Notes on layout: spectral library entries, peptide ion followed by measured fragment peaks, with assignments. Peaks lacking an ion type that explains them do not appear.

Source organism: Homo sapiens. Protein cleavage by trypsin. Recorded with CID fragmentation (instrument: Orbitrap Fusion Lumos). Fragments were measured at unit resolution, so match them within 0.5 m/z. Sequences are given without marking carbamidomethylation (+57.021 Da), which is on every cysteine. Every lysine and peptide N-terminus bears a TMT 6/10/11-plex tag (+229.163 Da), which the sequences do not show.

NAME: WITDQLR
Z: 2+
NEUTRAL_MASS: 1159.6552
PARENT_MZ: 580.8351
peak_mz, I(rel), assignment
175.14, 4, y1
388.32, 3, a1
398.30, 7, y3-H2O
416.34, 78, y3 or b1
529.38, 10, b2
530.26, 3, b2 M+1
571.98, 11, precursor-H2O++
630.45, 7, b3
632.43, 8, y5
745.54, 100, y6
873.52, 16, b5
986.62, 12, b6
$$$$
P(correct): 0.99

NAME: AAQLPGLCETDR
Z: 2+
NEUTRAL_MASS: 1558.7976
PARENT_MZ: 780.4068
peak_mz, I(rel), assignment
301.24, 9, b1
372.29, 15, b2
391.23, 8, y3
472.38, 7, a3
500.39, 61, b3
585.47, 14, a4
613.48, 70, b4
663.35, 3, y5-NH3
680.32, 5, y5
767.56, 5, b6
771.65, 20, precursor-H2O++
850.49, 6, y7
852.66, 3, a7
880.59, 14, b7
929.49, 4, y8-H2O
930.47, 6, y8-NH3
947.51, 100, y8
948.44, 6, y8 M+1
1040.69, 5, b8
1060.57, 26, y9
1169.74, 14, b9
1171.55, 5, y10-NH3
1188.68, 12, y10
1259.72, 23, y11
1270.72, 3, b10
1385.78, 46, b11
$$$$
P(correct): 0.99

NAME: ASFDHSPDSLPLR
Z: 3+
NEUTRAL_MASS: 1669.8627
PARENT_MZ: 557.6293
peak_mz, I(rel), assignment
385.26, 5, y3
394.29, 19, b5++
399.29, 9, y7++
428.83, 10, y11+++ or b6-H2O++
437.75, 48, b6++
442.90, 5, y8++
511.40, 4, y9++
543.81, 7, b8++
551.74, 100, precursor-H2O+++
585.46, 8, y5
650.37, 13, b4
700.46, 10, y6
797.52, 44, y7
798.46, 5, y7 M+1
874.45, 5, b6
884.57, 7, y8
$$$$
P(correct): 0.99

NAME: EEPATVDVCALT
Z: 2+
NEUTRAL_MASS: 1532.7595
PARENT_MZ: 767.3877
peak_mz, I(rel), assignment
464.28, 8, y4
488.34, 6, b2
656.45, 5, b4
660.41, 5, y6-H2O
678.37, 25, y6
758.43, 100, precursor-H2O++
856.54, 46, b6
857.40, 2, b6 M+1
971.58, 5, b7
1046.54, 4, y10
1070.63, 27, b8
1071.76, 3, b8 M+1
1230.74, 5, b9
1301.71, 10, b10
$$$$
P(correct): 0.99